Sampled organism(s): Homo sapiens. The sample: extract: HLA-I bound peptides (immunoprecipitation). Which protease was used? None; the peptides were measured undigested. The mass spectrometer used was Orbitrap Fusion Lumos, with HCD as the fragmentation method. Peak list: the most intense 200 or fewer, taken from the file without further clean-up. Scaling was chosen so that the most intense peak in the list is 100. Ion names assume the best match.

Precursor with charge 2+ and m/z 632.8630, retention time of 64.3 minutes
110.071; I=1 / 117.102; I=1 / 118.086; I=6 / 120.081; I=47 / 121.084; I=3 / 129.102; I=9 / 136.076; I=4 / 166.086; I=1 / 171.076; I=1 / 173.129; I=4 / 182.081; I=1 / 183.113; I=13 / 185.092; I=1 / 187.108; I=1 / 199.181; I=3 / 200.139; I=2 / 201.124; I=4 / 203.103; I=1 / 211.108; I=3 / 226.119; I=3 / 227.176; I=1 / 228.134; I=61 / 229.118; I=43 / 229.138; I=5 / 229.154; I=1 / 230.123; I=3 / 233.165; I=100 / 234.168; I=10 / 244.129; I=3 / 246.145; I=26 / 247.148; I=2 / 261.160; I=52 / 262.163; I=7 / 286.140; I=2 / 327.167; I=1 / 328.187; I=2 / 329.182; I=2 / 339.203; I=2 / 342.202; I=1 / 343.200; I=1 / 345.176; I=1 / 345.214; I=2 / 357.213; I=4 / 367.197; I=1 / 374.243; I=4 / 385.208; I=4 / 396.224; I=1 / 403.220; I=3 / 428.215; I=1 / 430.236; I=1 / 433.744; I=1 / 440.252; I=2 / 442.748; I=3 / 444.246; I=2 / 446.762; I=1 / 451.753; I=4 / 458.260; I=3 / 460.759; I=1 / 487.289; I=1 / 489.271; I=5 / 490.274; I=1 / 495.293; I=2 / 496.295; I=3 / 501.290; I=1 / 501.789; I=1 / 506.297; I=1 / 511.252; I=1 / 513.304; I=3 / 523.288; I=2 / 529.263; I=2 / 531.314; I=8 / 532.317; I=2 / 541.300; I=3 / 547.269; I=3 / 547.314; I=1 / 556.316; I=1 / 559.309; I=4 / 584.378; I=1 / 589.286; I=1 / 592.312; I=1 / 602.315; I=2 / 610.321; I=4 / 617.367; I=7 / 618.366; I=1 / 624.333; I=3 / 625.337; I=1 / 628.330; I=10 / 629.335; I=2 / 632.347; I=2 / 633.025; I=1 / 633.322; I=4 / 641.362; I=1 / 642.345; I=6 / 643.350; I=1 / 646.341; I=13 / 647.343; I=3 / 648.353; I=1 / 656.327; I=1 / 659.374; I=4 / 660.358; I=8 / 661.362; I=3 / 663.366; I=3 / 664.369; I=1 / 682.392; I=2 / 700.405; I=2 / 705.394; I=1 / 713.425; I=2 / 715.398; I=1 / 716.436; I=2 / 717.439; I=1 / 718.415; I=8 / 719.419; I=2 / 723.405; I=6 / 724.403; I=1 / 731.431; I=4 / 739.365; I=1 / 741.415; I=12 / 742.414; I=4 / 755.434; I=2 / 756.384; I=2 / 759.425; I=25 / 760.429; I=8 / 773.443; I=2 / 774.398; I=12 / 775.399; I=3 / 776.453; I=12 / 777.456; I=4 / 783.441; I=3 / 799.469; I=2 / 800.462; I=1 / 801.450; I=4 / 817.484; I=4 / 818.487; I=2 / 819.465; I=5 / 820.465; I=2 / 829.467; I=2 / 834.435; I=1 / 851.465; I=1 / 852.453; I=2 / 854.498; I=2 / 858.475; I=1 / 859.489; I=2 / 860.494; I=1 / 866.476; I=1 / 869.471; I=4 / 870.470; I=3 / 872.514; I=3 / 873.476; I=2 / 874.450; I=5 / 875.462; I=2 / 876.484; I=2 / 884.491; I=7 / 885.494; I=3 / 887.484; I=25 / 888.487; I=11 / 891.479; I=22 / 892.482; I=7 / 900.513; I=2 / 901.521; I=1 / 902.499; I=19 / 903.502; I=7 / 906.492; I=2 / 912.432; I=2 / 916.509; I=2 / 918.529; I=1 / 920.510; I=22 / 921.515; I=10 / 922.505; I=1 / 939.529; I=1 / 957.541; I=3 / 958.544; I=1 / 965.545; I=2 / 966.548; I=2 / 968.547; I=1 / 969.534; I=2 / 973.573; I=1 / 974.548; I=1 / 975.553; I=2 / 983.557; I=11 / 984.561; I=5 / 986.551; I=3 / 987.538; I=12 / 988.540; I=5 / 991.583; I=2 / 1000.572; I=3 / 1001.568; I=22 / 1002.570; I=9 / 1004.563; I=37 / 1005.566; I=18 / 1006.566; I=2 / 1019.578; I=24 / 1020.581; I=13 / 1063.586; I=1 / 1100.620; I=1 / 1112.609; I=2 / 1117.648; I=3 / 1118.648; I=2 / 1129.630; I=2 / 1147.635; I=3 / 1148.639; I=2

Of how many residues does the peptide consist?
Length: 11 residues.

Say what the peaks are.
118.09 y1, 246.15 y2, 345.21 y3, 547.31 y5, 776.45 y7, 891.48 y8, 1004.56 y9, 1117.65 y10, 261.16 b2, 374.24 b3, 489.27 b4, 617.37 b5, 718.42 b6, 819.47 b7, 920.51 b8, 460.76 b8^2, 1019.58 b9, 1147.64 b10, 228.13 y2-H2O, 229.12 y2-NH3, 328.19 y3-NH3, 759.43 y7-NH3, 873.48 y8-H2O, 874.45 y8-NH3, 986.55 y9-H2O, 987.54 y9-NH3, 1100.62 y10-NH3, 700.41 b6-H2O, 801.45 b7-H2O, 902.50 b8-H2O, 451.75 b8-H2O^2, 1001.57 b9-H2O, 501.29 b9-H2O^2, 1129.63 b10-H2O, 233.17 a2, 991.58 a9, 173.13 internal TV-CO, 183.11 internal TV-H2O, 185.09 internal TT-H2O, 199.18 internal LI-CO, 201.12 internal TV, 203.10 internal TT, 227.18 internal LI, 244.13 internal DK, 327.17 internal DKT-H2O, 329.18 internal TVQ, 342.20 internal LID, 345.18 internal DKT, 357.21 internal IDK, 403.22 internal TTTV, 458.26 internal IDKT, 120.08 imm. F, 121.08 imm. F isotope, 229.14 y2-H2O isotope, 230.12 y2-NH3 isotope, 234.17 a2 isotope, 247.15 y2 isotope, 262.16 b2 isotope, 490.27 b4 isotope, 501.79 b9-H2O^2 isotope, 618.37 b5 isotope, 719.42 b6 isotope, 760.43 y7-NH3 isotope, 777.46 y7 isotope, 820.47 b7 isotope, 892.48 y8 isotope, 903.50 b8-H2O isotope, 921.52 b8 isotope, 988.54 y9-NH3 isotope, 1002.57 b9-H2O isotope, 1005.57 y9 isotope, 1006.57 y9 2nd isotope, 1020.58 b9 isotope, 1118.65 y10 isotope, 1148.64 b10 isotope

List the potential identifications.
{"FLIDKTTTVQV": "secure, 99%"}

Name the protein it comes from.
Thyroxine-binding globulin (SERPINA7, P05543), residues 225 to 235.

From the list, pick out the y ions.
y1, y2, y3, y5, y7, y8, y9 and y10.